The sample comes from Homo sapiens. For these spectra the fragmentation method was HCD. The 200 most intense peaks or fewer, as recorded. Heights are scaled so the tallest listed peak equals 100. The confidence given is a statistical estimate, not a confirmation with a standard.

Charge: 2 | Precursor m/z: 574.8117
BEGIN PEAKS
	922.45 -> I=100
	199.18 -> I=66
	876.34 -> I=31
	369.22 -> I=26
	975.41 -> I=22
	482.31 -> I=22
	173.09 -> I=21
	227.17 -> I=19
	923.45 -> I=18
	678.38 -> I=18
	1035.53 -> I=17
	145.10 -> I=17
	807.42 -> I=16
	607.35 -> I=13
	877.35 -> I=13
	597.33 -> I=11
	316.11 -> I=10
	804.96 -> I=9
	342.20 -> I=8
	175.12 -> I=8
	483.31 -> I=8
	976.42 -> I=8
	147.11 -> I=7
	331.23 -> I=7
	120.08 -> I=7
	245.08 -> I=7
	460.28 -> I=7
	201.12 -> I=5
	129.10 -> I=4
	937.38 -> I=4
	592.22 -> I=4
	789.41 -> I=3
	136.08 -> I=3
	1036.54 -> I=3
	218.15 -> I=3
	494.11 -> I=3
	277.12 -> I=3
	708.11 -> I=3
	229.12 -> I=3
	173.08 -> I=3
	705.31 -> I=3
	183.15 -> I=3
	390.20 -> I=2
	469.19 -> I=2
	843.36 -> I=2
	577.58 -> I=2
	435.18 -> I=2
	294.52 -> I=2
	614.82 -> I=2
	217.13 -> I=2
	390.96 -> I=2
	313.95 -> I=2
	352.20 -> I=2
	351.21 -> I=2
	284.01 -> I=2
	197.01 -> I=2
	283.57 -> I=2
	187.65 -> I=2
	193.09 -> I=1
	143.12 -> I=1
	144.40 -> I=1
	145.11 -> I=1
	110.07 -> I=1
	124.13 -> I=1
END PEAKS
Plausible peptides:
- LLDEAFELAK - 0.99
PTMs: none | Chemical formula: C53H85N11O17 | Monoisotopic mass: 1147.6125 Da | Mass error: -3.2 ppm | Backbone bonds with an ion: 9 of 9 | Protein: L-serine dehydratase/L-threonine deaminase (SDS, P20132) | Protein's organism: Homo sapiens
Fragment annotation:
120.08,immonium F
129.10,y1-H2O
147.11,y1
199.18,a2
201.12,y2-NH3
218.15,y2
227.17,b2
229.12,int. LD
245.08,int. DE
277.12,int. FE
316.11,int. DEA
331.23,y3
342.20,b3
390.20,int. FEL
460.28,y4
607.35,y5
678.38,y6
789.41,y7-H2O
807.42,y7
922.45,y8
923.45,y8 13C
1035.53,y9
1036.54,y9 13C